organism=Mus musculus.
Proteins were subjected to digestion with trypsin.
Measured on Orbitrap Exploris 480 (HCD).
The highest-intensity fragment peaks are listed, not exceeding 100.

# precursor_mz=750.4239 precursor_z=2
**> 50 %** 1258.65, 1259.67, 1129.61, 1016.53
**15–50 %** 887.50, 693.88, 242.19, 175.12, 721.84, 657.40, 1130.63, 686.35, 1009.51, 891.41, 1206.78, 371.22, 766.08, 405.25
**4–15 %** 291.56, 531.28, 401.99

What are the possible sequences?
IKELETEIQQLR
Chance of being right: 99%
Competing matches: nothing close

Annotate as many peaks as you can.
ion	m/z
y1	175.12
y5	657.40
y7	887.50
y8	1016.53
y9	1129.61
y10	1258.65
y11(2+)	693.88
b2	242.19

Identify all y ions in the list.
y1, y5, y7, y8, y9, y10 and y11.

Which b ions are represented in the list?
b2.

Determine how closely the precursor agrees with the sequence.
Compared with the calculated m/z (750.4250), the error amounts to -1.5 ppm.

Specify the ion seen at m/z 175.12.
m/z 175.12, ion y1, the last residue (R), charge 1+.